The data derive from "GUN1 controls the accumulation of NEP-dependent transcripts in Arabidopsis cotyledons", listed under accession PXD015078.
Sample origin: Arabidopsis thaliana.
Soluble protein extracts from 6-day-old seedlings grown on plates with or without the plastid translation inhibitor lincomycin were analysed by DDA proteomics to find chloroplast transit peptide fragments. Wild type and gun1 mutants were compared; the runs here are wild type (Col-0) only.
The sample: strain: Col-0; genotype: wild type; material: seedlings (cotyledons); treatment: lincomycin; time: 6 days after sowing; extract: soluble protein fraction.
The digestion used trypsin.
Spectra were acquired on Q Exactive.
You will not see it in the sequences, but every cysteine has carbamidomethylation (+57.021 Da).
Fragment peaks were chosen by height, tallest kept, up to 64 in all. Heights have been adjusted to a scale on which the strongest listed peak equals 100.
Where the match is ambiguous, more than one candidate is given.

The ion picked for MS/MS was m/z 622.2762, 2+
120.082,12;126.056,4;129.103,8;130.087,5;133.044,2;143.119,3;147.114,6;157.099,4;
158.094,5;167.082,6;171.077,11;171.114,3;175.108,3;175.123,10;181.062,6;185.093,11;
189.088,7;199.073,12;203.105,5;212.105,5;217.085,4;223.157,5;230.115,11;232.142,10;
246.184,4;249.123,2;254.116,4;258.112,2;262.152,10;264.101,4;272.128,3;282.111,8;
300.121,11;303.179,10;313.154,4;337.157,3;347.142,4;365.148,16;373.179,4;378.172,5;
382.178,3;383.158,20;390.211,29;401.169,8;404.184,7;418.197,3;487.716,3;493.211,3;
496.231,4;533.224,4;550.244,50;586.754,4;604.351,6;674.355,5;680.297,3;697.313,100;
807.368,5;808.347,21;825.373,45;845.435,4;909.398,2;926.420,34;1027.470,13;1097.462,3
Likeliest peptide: ESTTQFCSAGR
Conf.: near certain, 99%
Elemental formula: C49H78N16O20S; Precursor mass error: +6.4 ppm; Explained intensity: 69%; Measured neutral mass: 1242.538 Da; Specificity: one end was not made by the enzyme
Matched peaks: F immonium at 120.082 | C(cam) immonium at 133.044 | y1-17 at 158.094 | int TT-28 at 175.108 | y1 at 175.123 | int TT-18 at 185.093 | a2 at 189.088 | b2-18 at 199.073 | int TT at 203.105 | int TQ-18 at 212.105 | b2 at 217.085 | int TQ at 230.115 | y2 at 232.142 | b3-18 at 300.121 | y3 at 303.179 | y4 at 390.211 | b4-18 at 401.169 | y7-18^2 at 404.184 | int STTQ at 418.197 | y5 at 550.244 | y6 at 697.313 | y7-18 at 807.368 | y7-17 at 808.347 | y7 at 825.373 | y8-17 at 909.398 | y8 at 926.420 | y9 at 1027.470